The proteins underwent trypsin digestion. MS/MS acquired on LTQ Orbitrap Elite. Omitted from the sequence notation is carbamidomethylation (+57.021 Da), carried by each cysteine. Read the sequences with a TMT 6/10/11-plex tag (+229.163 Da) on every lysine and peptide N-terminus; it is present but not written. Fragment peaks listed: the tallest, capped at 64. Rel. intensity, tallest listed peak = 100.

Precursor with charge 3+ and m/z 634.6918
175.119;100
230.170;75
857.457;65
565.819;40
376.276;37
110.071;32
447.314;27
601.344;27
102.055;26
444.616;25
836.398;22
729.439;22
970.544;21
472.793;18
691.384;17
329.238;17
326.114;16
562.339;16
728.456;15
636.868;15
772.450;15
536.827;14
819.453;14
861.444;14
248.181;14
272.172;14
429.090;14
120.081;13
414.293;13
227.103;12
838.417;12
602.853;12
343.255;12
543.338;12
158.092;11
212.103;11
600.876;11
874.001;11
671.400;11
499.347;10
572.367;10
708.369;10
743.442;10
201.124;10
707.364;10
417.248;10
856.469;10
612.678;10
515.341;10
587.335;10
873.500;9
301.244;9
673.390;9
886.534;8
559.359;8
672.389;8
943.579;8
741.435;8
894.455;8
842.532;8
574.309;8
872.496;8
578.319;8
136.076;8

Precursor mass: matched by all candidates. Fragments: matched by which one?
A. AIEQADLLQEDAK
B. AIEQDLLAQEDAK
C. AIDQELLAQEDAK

A fits best. Looking at matched b and y ions, we get 10 for A, 8 for B and 6 for C.

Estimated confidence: 98%
Fragment matches:
mz,ion
102.055,Imm-E
230.170,whole tag
376.276,y1
414.293,b2
447.314,y2
515.341,a3
543.338,b3
562.339,y3
671.400,b4
691.384,y4
819.453,y5
857.457,b6
970.544,b7